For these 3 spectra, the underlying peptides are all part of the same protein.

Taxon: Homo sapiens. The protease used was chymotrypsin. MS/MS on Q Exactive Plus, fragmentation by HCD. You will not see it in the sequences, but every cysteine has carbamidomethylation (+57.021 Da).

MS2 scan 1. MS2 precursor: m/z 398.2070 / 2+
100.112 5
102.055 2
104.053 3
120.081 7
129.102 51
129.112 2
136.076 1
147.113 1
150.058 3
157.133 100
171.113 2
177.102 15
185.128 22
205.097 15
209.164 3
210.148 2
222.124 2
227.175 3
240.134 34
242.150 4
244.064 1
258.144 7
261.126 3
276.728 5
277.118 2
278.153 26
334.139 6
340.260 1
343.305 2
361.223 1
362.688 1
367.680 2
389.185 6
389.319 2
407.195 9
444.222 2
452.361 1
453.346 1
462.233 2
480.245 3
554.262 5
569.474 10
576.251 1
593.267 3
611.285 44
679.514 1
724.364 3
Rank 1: ALGFEKM
Confidence: 0.99
Other candidates: n/a
Annotation: 157.133 -> a(2), 611.285 -> y(5), 240.134 -> internal EK-H2O, 278.153 -> y(2), 185.128 -> b(2), 205.097 -> internal GF, 177.102 -> internal GF-CO, 407.195 -> y(3), 258.144 -> internal EK, 120.081 -> imm F, 389.185 -> y(3)-H2O, 334.139 -> internal GFE, 554.262 -> y(4), 242.150 -> b(3), 150.058 -> y(1), 724.364 -> y(6), 104.053 -> imm M, 261.126 -> y(2)-NH3, 462.233 -> internal GFEK, 171.113 -> internal LG, 102.055 -> imm E, 277.118 -> internal FE, 362.688 -> y(6)++

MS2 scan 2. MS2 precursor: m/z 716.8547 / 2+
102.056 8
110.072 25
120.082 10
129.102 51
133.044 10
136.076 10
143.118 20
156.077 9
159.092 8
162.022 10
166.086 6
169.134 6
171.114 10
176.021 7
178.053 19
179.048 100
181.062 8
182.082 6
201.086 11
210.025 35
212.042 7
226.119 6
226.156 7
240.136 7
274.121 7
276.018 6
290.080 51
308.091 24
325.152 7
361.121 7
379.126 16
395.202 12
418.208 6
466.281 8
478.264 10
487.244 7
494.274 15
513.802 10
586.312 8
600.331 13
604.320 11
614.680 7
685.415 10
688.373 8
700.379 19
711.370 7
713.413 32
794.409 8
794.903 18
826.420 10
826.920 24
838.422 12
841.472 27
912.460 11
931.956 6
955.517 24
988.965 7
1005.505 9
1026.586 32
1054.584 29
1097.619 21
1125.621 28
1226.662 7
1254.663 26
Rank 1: MARQLIQGGVAEC
Confidence: 0.99
Other candidates: n/a
Annotation: 179.048 -> y(1), 290.080 -> y(2)-H2O, 1026.586 -> a(10), 713.413 -> b(6), 1054.584 -> b(10), 1125.621 -> b(11), 841.472 -> b(7), 1254.663 -> b(12), 955.517 -> b(9), 308.091 -> y(2), 1097.619 -> a(11), 379.126 -> y(3), 600.331 -> b(5), 685.415 -> a(6), 478.264 -> b(9)++, 133.044 -> imm C(cam), 102.056 -> imm E, 1226.662 -> a(12), 361.121 -> y(3)-H2O, 487.244 -> b(4)

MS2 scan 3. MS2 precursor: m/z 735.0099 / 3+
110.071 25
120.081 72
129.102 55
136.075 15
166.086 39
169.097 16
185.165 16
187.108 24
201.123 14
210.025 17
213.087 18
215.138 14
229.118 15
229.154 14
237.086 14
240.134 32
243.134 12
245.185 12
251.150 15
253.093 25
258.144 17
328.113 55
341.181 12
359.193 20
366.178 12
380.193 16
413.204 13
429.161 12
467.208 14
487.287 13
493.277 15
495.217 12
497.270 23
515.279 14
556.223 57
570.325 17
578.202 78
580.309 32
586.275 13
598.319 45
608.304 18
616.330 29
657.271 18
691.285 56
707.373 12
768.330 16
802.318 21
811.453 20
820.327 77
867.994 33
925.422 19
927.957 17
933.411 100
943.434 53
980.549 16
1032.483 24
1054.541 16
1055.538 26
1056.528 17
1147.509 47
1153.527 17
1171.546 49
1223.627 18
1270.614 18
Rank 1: EKSGLTPN(deam)DIDVIELHDCF
Confidence: 0.95
Other candidates: n/a
Annotation: 933.411 -> y(7), 578.202 -> y(4), 820.327 -> y(6), 120.081 -> imm F, 556.223 -> internal PN(deam)DID, 691.285 -> y(5), 328.113 -> internal PN(deam)D, 943.434 -> b(9), 1171.546 -> b(11), 1147.509 -> y(9), 598.319 -> b(6)-H2O, 166.086 -> y(1), 240.134 -> b(2)-H2O, 616.330 -> b(6), 110.071 -> imm H, 253.093 -> internal HD, 1032.483 -> y(8), 497.270 -> b(5)-H2O, 802.318 -> y(6)-H2O, 359.193 -> internal SGLT, 925.422 -> b(9)-H2O, 213.087 -> internal PN(deam), 1270.614 -> b(12), 258.144 -> b(2), 1153.527 -> b(11)-H2O, 1056.528 -> b(10), 380.193 -> internal ELH, 229.118 -> internal DI, 493.277 -> internal IELH, 251.150 -> internal LH, 515.279 -> b(5), 467.208 -> y(7)++, 215.138 -> internal LT, 201.123 -> internal DI-CO, 586.275 -> b(11)++, 487.287 -> a(5), 429.161 -> internal TPN(deam)D, 366.178 -> internal LHD, 495.217 -> internal ELHD, 243.134 -> internal IE

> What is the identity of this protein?
Sterol carrier protein 2 (SCP2, P22307).

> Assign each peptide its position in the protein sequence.
MARQLIQGGVAEC (103-115), ALGFEKM (118-124), EKSGLTPNDIDVIELHDCF (290-308).

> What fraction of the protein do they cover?
Together they cover 39 out of 547 residues (7%).